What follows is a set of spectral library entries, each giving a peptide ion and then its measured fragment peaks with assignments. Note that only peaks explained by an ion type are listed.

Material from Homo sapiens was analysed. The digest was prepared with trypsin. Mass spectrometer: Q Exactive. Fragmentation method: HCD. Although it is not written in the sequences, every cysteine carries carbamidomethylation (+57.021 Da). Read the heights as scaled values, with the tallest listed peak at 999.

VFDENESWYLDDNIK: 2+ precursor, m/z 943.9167
120.080 457 immonium F
129.101 175 y1-18
136.075 128 immonium Y
147.112 189 y1
219.147 570 a2
244.090 249 int(EN)
245.075 131 int(DE)
247.141 289 b2
260.194 108 y2
263.101 120 int(FD)
343.158 168 int(DNI)
359.115 105 int(DEN)
362.167 258 b3
374.235 152 y3
392.139 107 int(FDE)
489.262 304 y4
491.208 111 b4
604.288 491 y5
717.373 492 y6
734.292 197 b6
880.433 781 y7
935.411 110 precursor-17^2
1066.515 633 y8
1153.546 999 y9
1282.580 278 y10
1396.627 316 y11
1525.651 146 y12
Confidence: near certain

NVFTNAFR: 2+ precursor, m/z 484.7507
120.081 156 immonium F
175.118 43 y1
186.123 876 a2
214.118 219 b2
322.184 12 y2
361.184 17 b3
393.220 24 y3
444.218 51 b4-18
507.267 85 y4
608.312 246 y5
737.369 26 y6-18
755.379 999 y6
Confidence: near certain

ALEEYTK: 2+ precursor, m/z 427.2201
129.102 512 y1-18
130.086 101 y1-17
136.076 424 immonium Y
147.113 391 y1
157.134 986 a2
185.129 329 b2
248.160 91 y2
296.160 69 b3-18
411.222 219 y3
540.267 126 y4
651.301 187 y5-18
669.308 999 y5
782.396 122 y6
Confidence: near certain

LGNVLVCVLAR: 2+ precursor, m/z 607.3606
171.113 75 b2
172.072 20 int(GN)
175.119 56 y1
185.165 14 int(VL-28)
186.124 109 int(NV-28)
213.160 18 int(VL)
214.119 79 int(NV)
246.156 97 y2
271.140 79 int(GNV)
285.156 475 b3
327.204 21 int(NVL)
356.230 301 a4
359.241 63 y3
367.197 70 b4-17
384.225 279 b4
458.309 53 y4
469.314 62 a5
480.281 100 b5-17
497.309 84 b5
618.340 469 y5
717.408 891 y6
830.492 999 y7
929.564 167 y8
1043.600 24 y9
1100.630 108 y10
Confidence: near certain

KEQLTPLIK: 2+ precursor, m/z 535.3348
129.102 999 y1-18
130.086 211 y1-17
147.113 602 y1
240.134 302 b2-18
242.149 46 int(QL)
258.144 49 b2
260.197 276 y2
324.228 29 int(PLI)
340.192 105 b6-18^2
349.196 101 b6^2
371.192 35 int(EQL)
386.205 31 b3
397.760 32 y7-18^2
470.332 473 y4
526.822 573 precursor-17^2
571.380 164 y5
582.326 108 b5-18
600.334 187 b5
684.463 186 y6
792.455 39 b7-18
793.451 53 b7-17
794.510 44 y7-18
795.493 148 y7-17
810.470 490 b7
812.521 482 y7
905.542 42 b8-18
923.552 339 b8
941.566 629 y8
Confidence: near certain